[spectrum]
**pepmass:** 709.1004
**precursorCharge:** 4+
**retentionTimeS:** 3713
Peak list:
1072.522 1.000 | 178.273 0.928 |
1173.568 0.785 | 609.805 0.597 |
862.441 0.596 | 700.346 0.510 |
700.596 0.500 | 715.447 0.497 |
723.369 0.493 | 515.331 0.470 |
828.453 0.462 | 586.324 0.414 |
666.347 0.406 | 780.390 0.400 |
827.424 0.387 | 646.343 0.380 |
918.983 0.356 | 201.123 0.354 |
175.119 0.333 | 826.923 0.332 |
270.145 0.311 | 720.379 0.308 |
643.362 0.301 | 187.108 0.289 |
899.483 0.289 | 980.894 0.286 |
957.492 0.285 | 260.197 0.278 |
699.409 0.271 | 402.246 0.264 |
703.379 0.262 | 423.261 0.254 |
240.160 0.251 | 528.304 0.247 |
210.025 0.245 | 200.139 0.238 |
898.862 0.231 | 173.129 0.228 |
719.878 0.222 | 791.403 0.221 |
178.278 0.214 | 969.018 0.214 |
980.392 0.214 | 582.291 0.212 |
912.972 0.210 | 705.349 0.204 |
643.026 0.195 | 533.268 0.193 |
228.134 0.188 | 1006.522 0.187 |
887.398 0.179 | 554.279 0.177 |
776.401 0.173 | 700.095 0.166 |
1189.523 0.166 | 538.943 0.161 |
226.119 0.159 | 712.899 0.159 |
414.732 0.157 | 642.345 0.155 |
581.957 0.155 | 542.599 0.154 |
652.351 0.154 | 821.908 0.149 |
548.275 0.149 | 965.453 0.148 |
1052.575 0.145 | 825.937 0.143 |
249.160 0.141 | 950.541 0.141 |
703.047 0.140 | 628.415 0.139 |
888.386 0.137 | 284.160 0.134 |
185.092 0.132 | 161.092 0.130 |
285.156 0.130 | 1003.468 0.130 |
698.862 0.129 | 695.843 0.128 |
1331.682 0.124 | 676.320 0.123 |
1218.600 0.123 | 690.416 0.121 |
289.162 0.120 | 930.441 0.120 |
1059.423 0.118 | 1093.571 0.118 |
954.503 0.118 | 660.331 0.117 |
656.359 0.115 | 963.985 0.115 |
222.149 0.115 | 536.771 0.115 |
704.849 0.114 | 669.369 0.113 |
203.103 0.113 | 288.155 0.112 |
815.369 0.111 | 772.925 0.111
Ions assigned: [(260.197, "y2"), (423.261, "y3"), (586.324, "y4"), (699.409, "y5"), (828.453, "y6"), (414.732, "y6^2"), (957.492, "y7"), (1072.522, "y8"), (1173.568, "y9"), (528.304, "b4"), (1218.600, "b9"), (609.805, "b9^2"), (1331.682, "b10"), (666.347, "b10^2"), (723.369, "b11^2"), (780.390, "b12^2"), (554.279, "b13^3"), (1003.468, "b16^2"), (285.156, "y4-NH3^2"), (821.908, "b13-H2O^2"), (930.441, "b15-NH3^2"), (704.849, "precursor-NH3^4")]
Proposed sequence: K[+58.0055]ILDEREEFINNTTDEELYYIK 75%; anything else 25%
Observed mass: 2832.372 Da

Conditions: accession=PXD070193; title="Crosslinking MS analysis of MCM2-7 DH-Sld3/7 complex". Biological source: Saccharomyces cerevisiae. Sample conditions: run type: fraction series; material: purified MCM2-7 double hexamer-Sld3/Sld7 protein complex; treatment: BS3 crosslinking; dose: 5 mM BS3; extract: tryptic peptides, size exclusion enriched crosslinked peptides; fraction: SEC fraction 8. Cleaved with trypsin. Mass spectrometer used: Orbitrap Fusion Lumos.